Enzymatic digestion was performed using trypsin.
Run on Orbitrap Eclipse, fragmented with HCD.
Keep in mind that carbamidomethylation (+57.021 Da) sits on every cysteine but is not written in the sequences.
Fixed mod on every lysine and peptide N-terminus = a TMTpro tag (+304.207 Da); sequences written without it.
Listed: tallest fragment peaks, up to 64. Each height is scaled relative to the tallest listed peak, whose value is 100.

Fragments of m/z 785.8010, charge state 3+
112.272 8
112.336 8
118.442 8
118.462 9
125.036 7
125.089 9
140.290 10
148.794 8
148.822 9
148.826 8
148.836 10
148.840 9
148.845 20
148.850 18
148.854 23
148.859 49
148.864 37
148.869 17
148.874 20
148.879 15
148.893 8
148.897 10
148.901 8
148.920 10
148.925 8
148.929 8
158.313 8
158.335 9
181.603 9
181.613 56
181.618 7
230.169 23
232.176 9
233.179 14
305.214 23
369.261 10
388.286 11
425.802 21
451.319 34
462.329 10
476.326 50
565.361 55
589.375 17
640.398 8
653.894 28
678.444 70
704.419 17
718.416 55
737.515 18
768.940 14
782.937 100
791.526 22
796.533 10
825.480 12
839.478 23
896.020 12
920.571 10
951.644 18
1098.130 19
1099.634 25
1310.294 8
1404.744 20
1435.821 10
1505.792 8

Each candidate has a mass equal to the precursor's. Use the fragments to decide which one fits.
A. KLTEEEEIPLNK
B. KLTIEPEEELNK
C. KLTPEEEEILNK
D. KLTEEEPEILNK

C - KLTPEEEEILNK.

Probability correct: 99%
Assigned peaks: b8(2+) 782.937 | y3 678.444 | b7(2+) 718.416 | y2 565.361 | b3(2+) 476.326 | y1 451.319 | b6(2+) 653.894 | b9(2+) 839.478 | intact tag 305.214 | y4 791.526 | b2(2+) 425.802 | y9 1404.744 | b1 737.515 | b3 951.644 | b5(2+) 589.375 | b10(2+) 896.020 | y5 920.571 | b7 1435.821 | b1(2+) 369.261 | y10 1505.792